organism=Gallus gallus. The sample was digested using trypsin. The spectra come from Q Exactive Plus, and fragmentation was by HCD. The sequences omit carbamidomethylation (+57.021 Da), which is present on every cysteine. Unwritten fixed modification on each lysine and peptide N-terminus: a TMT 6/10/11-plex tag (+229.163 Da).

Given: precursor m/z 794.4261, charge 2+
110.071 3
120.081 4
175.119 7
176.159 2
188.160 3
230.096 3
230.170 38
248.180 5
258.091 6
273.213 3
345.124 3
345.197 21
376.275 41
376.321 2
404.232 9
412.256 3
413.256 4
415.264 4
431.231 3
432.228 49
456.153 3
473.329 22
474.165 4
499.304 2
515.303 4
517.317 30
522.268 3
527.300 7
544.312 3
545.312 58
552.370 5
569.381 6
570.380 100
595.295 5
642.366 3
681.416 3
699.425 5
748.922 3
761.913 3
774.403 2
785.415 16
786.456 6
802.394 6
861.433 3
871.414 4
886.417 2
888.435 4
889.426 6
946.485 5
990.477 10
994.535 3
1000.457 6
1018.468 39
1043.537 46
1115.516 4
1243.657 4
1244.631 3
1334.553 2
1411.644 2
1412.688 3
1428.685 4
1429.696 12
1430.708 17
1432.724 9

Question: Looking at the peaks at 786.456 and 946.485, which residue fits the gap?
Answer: A gap of 160.029 fits cysteine (C) with carbamidomethylation, residue mass 160.031.

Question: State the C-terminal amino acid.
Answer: Residue: lysine (K).

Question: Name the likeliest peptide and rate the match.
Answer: DSLPCSEPPK [99%]

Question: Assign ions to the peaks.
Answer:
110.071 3 unknown
120.081 4 unknown
175.119 7 unknown
176.159 2 unknown
188.160 3 unknown
230.096 3 internal-PC-CO
230.170 38 intact tag
248.180 5 unknown
258.091 6 internal-PC
273.213 3 unknown
345.124 3 internal-PCS
345.197 21 b1
376.275 41 y1
376.321 2 unknown
404.232 9 a2
412.256 3 unknown
413.256 4 unknown
415.264 4 unknown
431.231 3 unknown
432.228 49 b2
456.153 3 unknown
473.329 22 y2
474.165 4 internal-PCSE
499.304 2 unknown
515.303 4 unknown
517.317 30 a3
522.268 3 y7++
527.300 7 b3-H2O
544.312 3 unknown
545.312 58 b3
552.370 5 y3-H2O
569.381 6 unknown
570.380 100 y3
595.295 5 unknown
642.366 3 b4
681.416 3 y4-H2O
699.425 5 y4
748.922 3 unknown
761.913 3 unknown
774.403 2 a5
785.415 16 precursor-H2O++
786.456 6 y5
802.394 6 b5
861.433 3 a6
871.414 4 b6-H2O
886.417 2 unknown
888.435 4 unknown
889.426 6 b6
946.485 5 y6
990.477 10 a7
994.535 3 unknown
1000.457 6 b7-H2O
1018.468 39 b7
1043.537 46 y7
1115.516 4 b8
1243.657 4 y9
1244.631 3 unknown
1334.553 2 unknown
1411.644 2 unknown
1412.688 3 unknown
1428.685 4 unknown
1429.696 12 unknown
1430.708 17 unknown
1432.724 9 unknown

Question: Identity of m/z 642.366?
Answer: That peak, m/z 642.366, is b4: the first 4 residues (DSLP), charge 1+.

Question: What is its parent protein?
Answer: PDZ and LIM domain protein 7 (PDLIM7, Q679P3), residues 94 to 103.